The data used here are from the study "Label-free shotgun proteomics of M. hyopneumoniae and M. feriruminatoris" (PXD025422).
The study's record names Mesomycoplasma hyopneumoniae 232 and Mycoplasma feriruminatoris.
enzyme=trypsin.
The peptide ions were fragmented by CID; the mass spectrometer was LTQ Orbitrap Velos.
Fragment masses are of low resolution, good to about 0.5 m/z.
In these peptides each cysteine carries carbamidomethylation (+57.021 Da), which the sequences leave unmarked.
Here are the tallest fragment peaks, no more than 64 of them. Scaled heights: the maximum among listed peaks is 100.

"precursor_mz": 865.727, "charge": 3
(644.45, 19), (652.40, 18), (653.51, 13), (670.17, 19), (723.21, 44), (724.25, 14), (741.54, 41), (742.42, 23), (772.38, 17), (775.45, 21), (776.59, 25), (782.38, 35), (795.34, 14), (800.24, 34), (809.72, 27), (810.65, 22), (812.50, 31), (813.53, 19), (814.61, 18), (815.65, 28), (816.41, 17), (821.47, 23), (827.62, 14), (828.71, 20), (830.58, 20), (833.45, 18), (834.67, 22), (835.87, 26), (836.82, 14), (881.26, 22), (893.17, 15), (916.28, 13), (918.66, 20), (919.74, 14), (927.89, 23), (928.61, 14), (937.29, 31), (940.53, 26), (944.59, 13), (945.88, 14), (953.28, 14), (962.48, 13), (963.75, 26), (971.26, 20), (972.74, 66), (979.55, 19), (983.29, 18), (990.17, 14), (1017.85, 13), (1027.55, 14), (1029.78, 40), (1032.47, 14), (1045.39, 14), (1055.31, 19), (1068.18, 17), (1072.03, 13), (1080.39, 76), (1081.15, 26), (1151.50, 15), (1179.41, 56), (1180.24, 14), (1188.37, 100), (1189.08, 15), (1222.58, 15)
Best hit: LDQIEAAAQSFAQATAQQANTSESD
Match probability: 90%
PTMs: none | Share of listed intensity explained: 44% | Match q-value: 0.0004 | Species: Mesomycoplasma hyopneumoniae | Measured neutral mass: 2594.159 Da | Peptide ends: one end was not made by the enzyme
Peak labels:
(644.45, 19) ?, (652.40, 18) y6 or b6-H2O, (653.51, 13) ?, (670.17, 19) ?, (723.21, 44) y7 or b14(2+), (724.25, 14) ?, (741.54, 41) b7, (742.42, 23) b7+i, (772.38, 17) ?, (775.45, 21) ?, (776.59, 25) ?, (782.38, 35) ?, (795.34, 14) ?, (800.24, 34) b16-H2O(2+), (809.72, 27) ?, (810.65, 22) ?, (812.50, 31) b8, (813.53, 19) b8+i, (814.61, 18) ?, (815.65, 28) ?, (816.41, 17) ?, (821.47, 23) ?, (827.62, 14) ?, (828.71, 20) ?, (830.58, 20) ?, (833.45, 18) ?, (834.67, 22) ?, (835.87, 26) ?, (836.82, 14) ?, (881.26, 22) ?, (893.17, 15) ?, (916.28, 13) ?, (918.66, 20) ?, (919.74, 14) ?, (927.89, 23) ?, (928.61, 14) ?, (937.29, 31) b18(2+), (940.53, 26) b9, (944.59, 13) ?, (945.88, 14) ?, (953.28, 14) ?, (962.48, 13) ?, (963.75, 26) ?, (971.26, 20) ?, (972.74, 66) b19(2+), (979.55, 19) y9, (983.29, 18) ?, (990.17, 14) ?, (1017.85, 13) ?, (1027.55, 14) b10, (1029.78, 40) b20(2+), (1032.47, 14) ?, (1045.39, 14) ?, (1055.31, 19) ?, (1068.18, 17) ?, (1072.03, 13) ?, (1080.39, 76) b21(2+), (1081.15, 26) ?, (1151.50, 15) y11, (1179.41, 56) b23-H2O(2+), (1180.24, 14) ?, (1188.37, 100) b23(2+), (1189.08, 15) ?, (1222.58, 15) y12